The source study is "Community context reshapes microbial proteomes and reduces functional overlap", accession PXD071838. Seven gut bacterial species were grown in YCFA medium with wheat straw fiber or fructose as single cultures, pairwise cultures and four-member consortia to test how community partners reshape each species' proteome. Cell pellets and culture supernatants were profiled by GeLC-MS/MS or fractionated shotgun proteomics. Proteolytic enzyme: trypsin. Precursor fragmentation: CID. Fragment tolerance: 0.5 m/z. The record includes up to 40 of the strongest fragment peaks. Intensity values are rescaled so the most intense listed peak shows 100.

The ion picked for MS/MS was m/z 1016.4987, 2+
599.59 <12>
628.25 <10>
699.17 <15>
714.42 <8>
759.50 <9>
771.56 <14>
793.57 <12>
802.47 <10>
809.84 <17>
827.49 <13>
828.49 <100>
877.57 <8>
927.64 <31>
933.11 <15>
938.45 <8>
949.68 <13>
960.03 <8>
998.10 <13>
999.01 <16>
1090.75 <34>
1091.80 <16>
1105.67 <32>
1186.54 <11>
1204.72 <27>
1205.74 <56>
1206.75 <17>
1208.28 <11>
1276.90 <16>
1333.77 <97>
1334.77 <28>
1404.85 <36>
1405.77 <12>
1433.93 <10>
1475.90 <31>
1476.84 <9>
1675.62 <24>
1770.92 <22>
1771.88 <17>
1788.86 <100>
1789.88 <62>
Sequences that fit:
- LDEAQAAGADYVGGDELIPK - 99%
Calculated mass: 2030.9797 Da
Precursor mass error: +1.6 ppm
Explained intensity: 80%
Backbone bonds with an ion: 14 of 19
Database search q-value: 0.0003
Protein match: Large ribosomal subunit protein uL1 (rplA, A0A1M5ZRJ7)
Peak labels: 599.59 [y5]; 714.42 [y6]; 771.56 [y7]; 793.57 [y16-H2O++]; 802.47 [y16++]; 827.49 [b9]; 828.49 [y8]; 927.64 [y9]; 960.03 [y19++]; 1090.75 [y10]; 1091.80 [y10 isotope]; 1105.67 [b11]; 1204.72 [b12]; 1205.74 [y11]; 1206.75 [y11 isotope]; 1276.90 [y12]; 1333.77 [y13]; 1334.77 [y13 isotope]; 1404.85 [y14]; 1405.77 [y14 isotope]; 1475.90 [y15]; 1476.84 [y15 isotope]; 1770.92 [b18-H2O]; 1788.86 [b18]; 1789.88 [b18 isotope]